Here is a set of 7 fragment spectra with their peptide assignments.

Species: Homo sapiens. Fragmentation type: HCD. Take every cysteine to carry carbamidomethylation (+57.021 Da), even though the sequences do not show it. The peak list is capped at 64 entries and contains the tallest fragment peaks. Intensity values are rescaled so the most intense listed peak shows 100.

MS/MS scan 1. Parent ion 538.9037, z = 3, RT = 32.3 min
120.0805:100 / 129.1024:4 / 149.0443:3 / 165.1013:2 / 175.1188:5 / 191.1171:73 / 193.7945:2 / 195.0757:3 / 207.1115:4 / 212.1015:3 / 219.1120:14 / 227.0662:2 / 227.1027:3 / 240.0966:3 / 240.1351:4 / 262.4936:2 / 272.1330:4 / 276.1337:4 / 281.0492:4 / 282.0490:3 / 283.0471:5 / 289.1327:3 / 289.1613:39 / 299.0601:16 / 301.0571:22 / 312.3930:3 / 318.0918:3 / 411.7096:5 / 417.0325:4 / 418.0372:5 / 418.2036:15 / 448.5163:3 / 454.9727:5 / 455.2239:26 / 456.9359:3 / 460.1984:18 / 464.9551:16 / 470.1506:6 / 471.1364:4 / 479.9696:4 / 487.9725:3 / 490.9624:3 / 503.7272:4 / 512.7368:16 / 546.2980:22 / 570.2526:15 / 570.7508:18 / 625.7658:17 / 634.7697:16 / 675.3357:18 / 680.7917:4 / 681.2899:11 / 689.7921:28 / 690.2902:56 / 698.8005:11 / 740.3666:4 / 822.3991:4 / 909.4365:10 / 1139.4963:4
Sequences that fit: {"AFQEDDSFEKENR": "confident, 99%"}
Formula: C68H99N19O27
Order taken from the database: A1-F2
Matched peaks:
120.0805:100 "immonium F" / 129.1024:4 "none" / 149.0443:3 "none" / 165.1013:2 "none" / 175.1188:5 "y1" / 191.1171:73 "a2" / 193.7945:2 "none" / 195.0757:3 "none" / 207.1115:4 "none" / 212.1015:3 "none" / 219.1120:14 "b2" / 227.0662:2 "none" / 227.1027:3 "none" / 240.0966:3 "none" / 240.1351:4 "none" / 262.4936:2 "none" / 272.1330:4 "y2-17" / 276.1337:4 "internal FQ" / 281.0492:4 "none" / 282.0490:3 "none" / 283.0471:5 "none" / 289.1327:3 "none" / 289.1613:39 "y2" / 299.0601:16 "none" / 301.0571:22 "none" / 312.3930:3 "none" / 318.0918:3 "internal DDS" / 411.7096:5 "y6(2+)" / 417.0325:4 "none" / 418.0372:5 "none" / 418.2036:15 "y3" / 448.5163:3 "none" / 454.9727:5 "none" / 455.2239:26 "y7(2+)" / 456.9359:3 "none" / 460.1984:18 "none" / 464.9551:16 "none" / 470.1506:6 "none" / 471.1364:4 "none" / 479.9696:4 "none" / 487.9725:3 "none" / 490.9624:3 "none" / 503.7272:4 "y8-18(2+)" / 512.7368:16 "y8(2+)" / 546.2980:22 "y4" / 570.2526:15 "y9(2+)" / 570.7508:18 "y9(2+) M+1" / 625.7658:17 "y10-18(2+)" / 634.7697:16 "y10(2+)" / 675.3357:18 "y5" / 680.7917:4 "none" / 681.2899:11 "none" / 689.7921:28 "y11-18(2+)" / 690.2902:56 "y11-17(2+)" / 698.8005:11 "y11(2+)" / 740.3666:4 "none" / 822.3991:4 "y6" / 909.4365:10 "y7" / 1139.4963:4 "y9"

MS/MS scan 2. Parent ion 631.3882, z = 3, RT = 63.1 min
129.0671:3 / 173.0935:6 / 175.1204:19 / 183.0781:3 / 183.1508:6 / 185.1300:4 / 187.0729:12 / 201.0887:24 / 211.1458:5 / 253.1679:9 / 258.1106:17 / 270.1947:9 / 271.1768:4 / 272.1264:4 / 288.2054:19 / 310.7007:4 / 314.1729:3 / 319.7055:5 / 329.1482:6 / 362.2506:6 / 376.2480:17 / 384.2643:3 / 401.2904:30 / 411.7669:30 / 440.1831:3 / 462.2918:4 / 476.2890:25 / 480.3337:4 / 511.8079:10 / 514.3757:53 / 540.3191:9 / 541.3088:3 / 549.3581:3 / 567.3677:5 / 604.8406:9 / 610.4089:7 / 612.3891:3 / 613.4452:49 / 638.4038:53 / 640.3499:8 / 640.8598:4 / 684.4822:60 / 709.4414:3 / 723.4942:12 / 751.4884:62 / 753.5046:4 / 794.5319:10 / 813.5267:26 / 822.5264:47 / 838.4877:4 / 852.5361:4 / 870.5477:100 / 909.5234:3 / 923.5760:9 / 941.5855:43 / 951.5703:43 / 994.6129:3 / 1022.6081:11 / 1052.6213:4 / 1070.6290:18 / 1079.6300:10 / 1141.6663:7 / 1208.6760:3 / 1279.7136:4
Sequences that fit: {"LRPLSALAEAGEAVLLLR": "confident, 99%"}
Formula: C85H150N24O24
Order taken from the database: L1-R2, P3-L4
Matched peaks:
129.0671:3 "internal AG" / 173.0935:6 "internal AE-28" / 175.1204:19 "y1" / 183.0781:3 "internal AE-18" / 183.1508:6 "internal PL-28" / 185.1300:4 "internal AL" / 187.0729:12 "internal GE" / 201.0887:24 "internal AE" / 211.1458:5 "internal PL" / 253.1679:9 "b2-17" / 258.1106:17 "internal EAG" / 270.1947:9 "b2" / 271.1768:4 "y2-17" / 272.1264:4 "internal AEA" / 288.2054:19 "y2" / 310.7007:4 "b6-18(2+)" / 314.1729:3 "internal LAE" / 319.7055:5 "b6(2+)" / 329.1482:6 "internal AEAG" / 362.2506:6 "none" / 376.2480:17 "b7(2+)" / 384.2643:3 "y3-17" / 401.2904:30 "y3" / 411.7669:30 "b8(2+)" / 440.1831:3 "none" / 462.2918:4 "y9-18(2+)" / 476.2890:25 "b9(2+)" / 480.3337:4 "b4" / 511.8079:10 "b10(2+)" / 514.3757:53 "y4" / 540.3191:9 "b11(2+)" / 541.3088:3 "none" / 549.3581:3 "b5-18" / 567.3677:5 "b5" / 604.8406:9 "b12(2+)" / 610.4089:7 "a6" / 612.3891:3 "none" / 613.4452:49 "y5" / 638.4038:53 "b6" / 640.3499:8 "none" / 640.8598:4 "none" / 684.4822:60 "y6" / 709.4414:3 "none" / 723.4942:12 "a7" / 751.4884:62 "b7" / 753.5046:4 "none" / 794.5319:10 "a8" / 813.5267:26 "y7" / 822.5264:47 "b8" / 838.4877:4 "none" / 852.5361:4 "y8-18" / 870.5477:100 "y8" / 909.5234:3 "none" / 923.5760:9 "y9-18" / 941.5855:43 "y9" / 951.5703:43 "b9" / 994.6129:3 "a10" / 1022.6081:11 "b10" / 1052.6213:4 "y10-18" / 1070.6290:18 "y10" / 1079.6300:10 "b11" / 1141.6663:7 "y11" / 1208.6760:3 "b12" / 1279.7136:4 "b13"

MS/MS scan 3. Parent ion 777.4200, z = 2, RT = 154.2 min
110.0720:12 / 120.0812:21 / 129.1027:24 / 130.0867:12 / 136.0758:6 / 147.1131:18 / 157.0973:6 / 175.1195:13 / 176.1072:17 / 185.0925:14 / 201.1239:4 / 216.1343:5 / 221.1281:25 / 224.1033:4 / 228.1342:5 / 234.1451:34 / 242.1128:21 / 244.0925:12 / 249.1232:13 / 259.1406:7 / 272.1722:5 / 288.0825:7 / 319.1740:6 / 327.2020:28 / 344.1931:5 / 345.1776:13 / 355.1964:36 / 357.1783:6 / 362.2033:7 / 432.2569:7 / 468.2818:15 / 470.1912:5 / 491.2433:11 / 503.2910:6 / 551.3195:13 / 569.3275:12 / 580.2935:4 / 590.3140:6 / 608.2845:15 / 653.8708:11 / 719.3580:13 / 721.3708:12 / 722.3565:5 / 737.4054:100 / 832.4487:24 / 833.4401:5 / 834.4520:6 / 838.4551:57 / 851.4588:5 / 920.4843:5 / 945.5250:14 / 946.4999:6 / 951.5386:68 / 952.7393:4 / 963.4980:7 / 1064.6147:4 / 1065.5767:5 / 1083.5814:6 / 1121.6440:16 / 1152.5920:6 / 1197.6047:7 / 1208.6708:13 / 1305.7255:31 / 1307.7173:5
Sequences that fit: {"FTPSGILTPHALGSR": "probable, 90%"}
Formula: C70H112N20O20
Order taken from the database: F1-T2, P9-H10, G13-S14
Matched peaks:
110.0720:12 "immonium H" / 120.0812:21 "immonium F" / 129.1027:24 "none" / 130.0867:12 "none" / 136.0758:6 "none" / 147.1131:18 "none" / 157.0973:6 "internal PS-28" / 175.1195:13 "y1" / 176.1072:17 "none" / 185.0925:14 "internal PS" / 201.1239:4 "none" / 216.1343:5 "none" / 221.1281:25 "a2" / 224.1033:4 "internal PSG-18" / 228.1342:5 "none" / 234.1451:34 "none" / 242.1128:21 "internal PSG" / 244.0925:12 "none" / 249.1232:13 "b2" / 259.1406:7 "none" / 272.1722:5 "none" / 288.0825:7 "none" / 319.1740:6 "y3" / 327.2020:28 "none" / 344.1931:5 "none" / 345.1776:13 "none" / 355.1964:36 "internal PSGI" / 357.1783:6 "none" / 362.2033:7 "none" / 432.2569:7 "y4" / 468.2818:15 "internal PSGIL" / 470.1912:5 "none" / 491.2433:11 "none" / 503.2910:6 "y5" / 551.3195:13 "none" / 569.3275:12 "internal PSGILT" / 580.2935:4 "none" / 590.3140:6 "none" / 608.2845:15 "none" / 653.8708:11 "none" / 719.3580:13 "none" / 721.3708:12 "none" / 722.3565:5 "none" / 737.4054:100 "y7" / 832.4487:24 "none" / 833.4401:5 "none" / 834.4520:6 "none" / 838.4551:57 "y8" / 851.4588:5 "none" / 920.4843:5 "none" / 945.5250:14 "none" / 946.4999:6 "none" / 951.5386:68 "y9" / 952.7393:4 "none" / 963.4980:7 "none" / 1064.6147:4 "y10" / 1065.5767:5 "none" / 1083.5814:6 "none" / 1121.6440:16 "y11" / 1152.5920:6 "none" / 1197.6047:7 "none" / 1208.6708:13 "y12" / 1305.7255:31 "y13" / 1307.7173:5 "none"

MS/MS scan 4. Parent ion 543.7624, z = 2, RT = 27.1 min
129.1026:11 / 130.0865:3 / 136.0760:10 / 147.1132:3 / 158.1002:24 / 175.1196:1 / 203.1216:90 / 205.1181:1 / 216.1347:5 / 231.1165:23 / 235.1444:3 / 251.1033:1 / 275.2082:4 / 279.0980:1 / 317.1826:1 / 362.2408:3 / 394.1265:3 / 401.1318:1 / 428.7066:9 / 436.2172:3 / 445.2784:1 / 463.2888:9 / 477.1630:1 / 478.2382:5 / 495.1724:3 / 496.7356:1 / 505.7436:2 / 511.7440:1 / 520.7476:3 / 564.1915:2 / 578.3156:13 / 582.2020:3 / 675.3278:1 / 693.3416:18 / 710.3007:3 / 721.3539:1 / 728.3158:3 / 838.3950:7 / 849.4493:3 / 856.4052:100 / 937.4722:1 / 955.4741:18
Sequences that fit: {"MVYDDTSKK": "confident, 99%"}
Formula: C46H75N11O17S
Order taken from the database: none
Matched peaks:
129.1026:11 "y1-18" / 130.0865:3 "y1-17" / 136.0760:10 "immonium Y" / 147.1132:3 "y1" / 158.1002:24 "none" / 175.1196:1 "none" / 203.1216:90 "a2" / 205.1181:1 "none" / 216.1347:5 "internal SK" / 231.1165:23 "b2" / 235.1444:3 "none" / 251.1033:1 "internal YD-28" / 275.2082:4 "y2" / 279.0980:1 "internal YD" / 317.1826:1 "internal TSK" / 362.2408:3 "y3" / 394.1265:3 "internal YDD" / 401.1318:1 "none" / 428.7066:9 "y7(2+)" / 436.2172:3 "none" / 445.2784:1 "y4-18" / 463.2888:9 "y4" / 477.1630:1 "none" / 478.2382:5 "y8(2+)" / 495.1724:3 "internal YDDT" / 496.7356:1 "none" / 505.7436:2 "none" / 511.7440:1 "none" / 520.7476:3 "none" / 564.1915:2 "none" / 578.3156:13 "y5" / 582.2020:3 "none" / 675.3278:1 "y6-18" / 693.3416:18 "y6" / 710.3007:3 "none" / 721.3539:1 "none" / 728.3158:3 "none" / 838.3950:7 "y7-18" / 849.4493:3 "none" / 856.4052:100 "y7" / 937.4722:1 "y8-18" / 955.4741:18 "y8"

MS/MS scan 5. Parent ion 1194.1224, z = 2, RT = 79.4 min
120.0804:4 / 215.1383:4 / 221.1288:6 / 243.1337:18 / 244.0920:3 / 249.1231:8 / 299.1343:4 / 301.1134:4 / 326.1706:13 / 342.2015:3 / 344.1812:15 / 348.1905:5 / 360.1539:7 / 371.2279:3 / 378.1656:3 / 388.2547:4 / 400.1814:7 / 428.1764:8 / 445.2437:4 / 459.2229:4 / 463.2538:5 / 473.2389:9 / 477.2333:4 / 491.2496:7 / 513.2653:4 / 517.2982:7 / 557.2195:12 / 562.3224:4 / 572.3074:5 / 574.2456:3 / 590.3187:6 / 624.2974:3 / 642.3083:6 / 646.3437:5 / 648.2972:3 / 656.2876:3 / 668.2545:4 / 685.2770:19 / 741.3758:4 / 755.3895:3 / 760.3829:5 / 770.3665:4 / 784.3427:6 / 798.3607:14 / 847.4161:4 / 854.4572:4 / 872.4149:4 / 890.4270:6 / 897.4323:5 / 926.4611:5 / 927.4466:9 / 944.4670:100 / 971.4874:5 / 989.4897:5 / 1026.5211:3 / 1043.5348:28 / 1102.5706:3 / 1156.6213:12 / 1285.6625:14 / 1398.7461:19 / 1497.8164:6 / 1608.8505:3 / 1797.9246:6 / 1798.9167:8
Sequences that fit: {"LETFVGDQVLEIVPSNEEQIK": "confident, 99%"}
Formula: C106H171N25O37
Order taken from the database: L1-E2, G6-Q8, Q19-K21
Matched peaks:
120.0804:4 "immonium F" / 215.1383:4 "a2" / 221.1288:6 "internal TF-28" / 243.1337:18 "b2" / 244.0920:3 "internal DQ" / 249.1231:8 "internal TF" / 299.1343:4 "internal PSN" / 301.1134:4 "internal GDQ" / 326.1706:13 "b3-18" / 342.2015:3 "internal VLE" / 344.1812:15 "b3" / 348.1905:5 "internal TFV" / 360.1539:7 "internal ETF-18" / 371.2279:3 "y3-17" / 378.1656:3 "internal ETF" / 388.2547:4 "y3" / 400.1814:7 "internal VGDQ" / 428.1764:8 "internal PSNE" / 445.2437:4 "none" / 459.2229:4 "none" / 463.2538:5 "a4" / 473.2389:9 "b4-18" / 477.2333:4 "internal ETFV" / 491.2496:7 "b4" / 513.2653:4 "none" / 517.2982:7 "y4" / 557.2195:12 "internal PSNEE" / 562.3224:4 "a5" / 572.3074:5 "b5-18" / 574.2456:3 "none" / 590.3187:6 "b5" / 624.2974:3 "none" / 642.3083:6 "none" / 646.3437:5 "y5" / 648.2972:3 "none" / 656.2876:3 "none" / 668.2545:4 "none" / 685.2770:19 "internal PSNEEQ" / 741.3758:4 "none" / 755.3895:3 "none" / 760.3829:5 "y6" / 770.3665:4 "none" / 784.3427:6 "none" / 798.3607:14 "none" / 847.4161:4 "y7" / 854.4572:4 "none" / 872.4149:4 "b8-18" / 890.4270:6 "b8" / 897.4323:5 "none" / 926.4611:5 "y8-18" / 927.4466:9 "y8-17" / 944.4670:100 "y8" / 971.4874:5 "b9-18" / 989.4897:5 "b9" / 1026.5211:3 "none" / 1043.5348:28 "y9" / 1102.5706:3 "b10" / 1156.6213:12 "y10" / 1285.6625:14 "y11" / 1398.7461:19 "y12" / 1497.8164:6 "y13" / 1608.8505:3 "y14-17" / 1797.9246:6 "y16" / 1798.9167:8 "y16 M+1"

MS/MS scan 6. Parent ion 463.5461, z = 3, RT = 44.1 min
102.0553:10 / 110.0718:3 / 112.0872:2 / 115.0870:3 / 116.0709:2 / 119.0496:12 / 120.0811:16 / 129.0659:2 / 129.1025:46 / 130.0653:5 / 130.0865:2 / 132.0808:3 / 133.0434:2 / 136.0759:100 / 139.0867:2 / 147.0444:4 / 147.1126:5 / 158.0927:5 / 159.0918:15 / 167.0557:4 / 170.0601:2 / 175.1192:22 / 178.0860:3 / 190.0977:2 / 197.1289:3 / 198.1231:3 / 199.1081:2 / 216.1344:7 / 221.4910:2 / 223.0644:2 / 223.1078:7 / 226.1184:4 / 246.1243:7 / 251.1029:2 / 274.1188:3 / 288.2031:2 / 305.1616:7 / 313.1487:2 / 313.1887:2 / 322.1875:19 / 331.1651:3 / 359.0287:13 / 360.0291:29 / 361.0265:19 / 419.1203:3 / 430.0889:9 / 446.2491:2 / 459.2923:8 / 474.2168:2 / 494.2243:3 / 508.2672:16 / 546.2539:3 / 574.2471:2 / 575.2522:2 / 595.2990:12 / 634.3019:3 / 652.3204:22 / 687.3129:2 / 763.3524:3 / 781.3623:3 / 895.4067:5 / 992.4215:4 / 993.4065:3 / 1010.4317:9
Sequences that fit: {"YSKDNEGSWFR": "confident, 99%"}
Formula: C62H85N17O20
Order taken from the database: Y1-S2
Matched peaks:
102.0553:10 "immonium E" / 110.0718:3 "none" / 112.0872:2 "immonium R-17" / 115.0870:3 "none" / 116.0709:2 "none" / 119.0496:12 "none" / 120.0811:16 "immonium F" / 129.0659:2 "none" / 129.1025:46 "none" / 130.0653:5 "none" / 130.0865:2 "none" / 132.0808:3 "none" / 133.0434:2 "none" / 136.0759:100 "immonium Y" / 139.0867:2 "none" / 147.0444:4 "none" / 147.1126:5 "none" / 158.0927:5 "y1-17" / 159.0918:15 "immonium W" / 167.0557:4 "none" / 170.0601:2 "none" / 175.1192:22 "y1" / 178.0860:3 "none" / 190.0977:2 "none" / 197.1289:3 "none" / 198.1231:3 "internal SK-18" / 199.1081:2 "none" / 216.1344:7 "internal SK" / 221.4910:2 "none" / 223.0644:2 "none" / 223.1078:7 "a2" / 226.1184:4 "none" / 246.1243:7 "y3-17(2+)" / 251.1029:2 "b2" / 274.1188:3 "internal SW" / 288.2031:2 "none" / 305.1616:7 "y2-17" / 313.1487:2 "none" / 313.1887:2 "none" / 322.1875:19 "y2" / 331.1651:3 "none" / 359.0287:13 "none" / 360.0291:29 "none" / 361.0265:19 "none" / 419.1203:3 "none" / 430.0889:9 "none" / 446.2491:2 "none" / 459.2923:8 "none" / 474.2168:2 "none" / 494.2243:3 "b4" / 508.2672:16 "y3" / 546.2539:3 "none" / 574.2471:2 "none" / 575.2522:2 "none" / 595.2990:12 "y4" / 634.3019:3 "none" / 652.3204:22 "y5" / 687.3129:2 "none" / 763.3524:3 "y6-18" / 781.3623:3 "y6" / 895.4067:5 "y7" / 992.4215:4 "y8-18" / 993.4065:3 "y8-17" / 1010.4317:9 "y8"

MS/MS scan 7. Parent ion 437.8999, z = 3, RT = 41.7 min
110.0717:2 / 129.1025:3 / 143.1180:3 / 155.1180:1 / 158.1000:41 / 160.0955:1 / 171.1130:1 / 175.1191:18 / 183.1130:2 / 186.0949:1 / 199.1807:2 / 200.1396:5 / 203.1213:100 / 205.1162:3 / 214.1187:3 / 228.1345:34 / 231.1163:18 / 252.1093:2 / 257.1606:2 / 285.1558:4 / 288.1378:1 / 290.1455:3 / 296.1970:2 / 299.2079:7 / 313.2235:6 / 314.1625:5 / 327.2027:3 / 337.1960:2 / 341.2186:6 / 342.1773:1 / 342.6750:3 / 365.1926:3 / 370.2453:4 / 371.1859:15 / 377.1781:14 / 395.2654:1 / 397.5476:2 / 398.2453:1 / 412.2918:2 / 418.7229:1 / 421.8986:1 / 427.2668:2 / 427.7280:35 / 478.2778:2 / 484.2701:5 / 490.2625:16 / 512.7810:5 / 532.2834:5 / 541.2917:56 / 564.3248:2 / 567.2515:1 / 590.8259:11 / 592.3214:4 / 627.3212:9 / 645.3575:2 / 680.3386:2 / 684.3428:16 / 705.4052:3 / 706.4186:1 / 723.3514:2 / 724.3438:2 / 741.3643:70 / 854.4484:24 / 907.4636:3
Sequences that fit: {"MVGGILGGHLSDR": "confident, 99%"}
Formula: C55H94N18O17S
Order taken from the database: none
Matched peaks:
110.0717:2 "immonium H" / 129.1025:3 "none" / 143.1180:3 "internal GI-28" / 155.1180:1 "none" / 158.1000:41 "none" / 160.0955:1 "none" / 171.1130:1 "internal GI" / 175.1191:18 "y1" / 183.1130:2 "none" / 186.0949:1 "none" / 199.1807:2 "none" / 200.1396:5 "none" / 203.1213:100 "a2" / 205.1162:3 "none" / 214.1187:3 "internal VGG" / 228.1345:34 "internal GGI" / 231.1163:18 "b2" / 252.1093:2 "internal GGH" / 257.1606:2 "none" / 285.1558:4 "none" / 288.1378:1 "b3" / 290.1455:3 "y2" / 296.1970:2 "none" / 299.2079:7 "none" / 313.2235:6 "none" / 314.1625:5 "y5(2+)" / 327.2027:3 "internal VGGI" / 337.1960:2 "none" / 341.2186:6 "internal GGIL" / 342.1773:1 "none" / 342.6750:3 "y6(2+)" / 365.1926:3 "internal LGGH" / 370.2453:4 "none" / 371.1859:15 "y7(2+)" / 377.1781:14 "y3" / 395.2654:1 "none" / 397.5476:2 "none" / 398.2453:1 "none" / 412.2918:2 "none" / 418.7229:1 "y8-18(2+)" / 421.8986:1 "none" / 427.2668:2 "none" / 427.7280:35 "y8(2+)" / 478.2778:2 "none" / 484.2701:5 "y9(2+)" / 490.2625:16 "y4" / 512.7810:5 "y10(2+)" / 532.2834:5 "y11-18(2+)" / 541.2917:56 "y11(2+)" / 564.3248:2 "none" / 567.2515:1 "none" / 590.8259:11 "y12(2+)" / 592.3214:4 "none" / 627.3212:9 "y5" / 645.3575:2 "none" / 680.3386:2 "none" / 684.3428:16 "y6" / 705.4052:3 "none" / 706.4186:1 "none" / 723.3514:2 "y7-18" / 724.3438:2 "y7-17" / 741.3643:70 "y7" / 854.4484:24 "y8" / 907.4636:3 "none"